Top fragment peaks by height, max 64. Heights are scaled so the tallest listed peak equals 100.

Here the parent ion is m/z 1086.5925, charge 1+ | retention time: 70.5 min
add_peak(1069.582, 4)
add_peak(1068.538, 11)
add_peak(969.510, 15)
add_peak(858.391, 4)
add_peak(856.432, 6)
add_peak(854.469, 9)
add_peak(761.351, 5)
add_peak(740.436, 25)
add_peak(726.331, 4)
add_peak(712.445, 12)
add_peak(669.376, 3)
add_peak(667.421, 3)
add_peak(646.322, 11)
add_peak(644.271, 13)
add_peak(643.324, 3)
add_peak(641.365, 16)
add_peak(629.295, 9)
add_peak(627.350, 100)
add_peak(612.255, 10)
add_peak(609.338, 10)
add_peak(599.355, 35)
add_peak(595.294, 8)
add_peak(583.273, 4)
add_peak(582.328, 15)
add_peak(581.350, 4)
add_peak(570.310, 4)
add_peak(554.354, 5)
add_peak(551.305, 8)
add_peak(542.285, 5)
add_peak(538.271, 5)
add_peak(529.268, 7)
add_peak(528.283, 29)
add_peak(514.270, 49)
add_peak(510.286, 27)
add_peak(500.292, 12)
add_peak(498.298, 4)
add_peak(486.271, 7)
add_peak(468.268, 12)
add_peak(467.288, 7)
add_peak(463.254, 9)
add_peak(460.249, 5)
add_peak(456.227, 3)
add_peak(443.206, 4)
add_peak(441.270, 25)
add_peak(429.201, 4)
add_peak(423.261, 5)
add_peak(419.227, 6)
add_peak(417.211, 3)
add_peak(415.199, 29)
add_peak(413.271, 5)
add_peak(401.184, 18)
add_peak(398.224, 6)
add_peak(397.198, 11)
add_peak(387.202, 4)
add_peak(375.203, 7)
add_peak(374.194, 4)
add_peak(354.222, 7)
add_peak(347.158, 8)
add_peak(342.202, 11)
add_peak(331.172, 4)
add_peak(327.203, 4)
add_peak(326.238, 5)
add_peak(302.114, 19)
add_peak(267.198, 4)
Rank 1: VLIDWINDV, 50%; alternatively VLLDWINDV, 50%
Observed mass: 1085.585 Da
Ion assignments, assuming the first: b3 326.238, int. LID 342.202, y3 347.158, a4 413.271, int. IDW 415.199, b4-H2O 423.261, b4 441.270, y4-NH3 443.206, y4 460.249, int. LIDW 528.283, a5 599.355, b5-H2O 609.338, b5 627.350, y5-NH3 629.295, y5 646.322, a6 712.445, b6 740.436, y6 761.351, b7 854.469, y7-H2O 856.432, b8 969.510

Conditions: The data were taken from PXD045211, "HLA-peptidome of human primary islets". Organism of origin: Homo sapiens. The workflow contained no protease digestion step. Instrument | timsTOF SCP.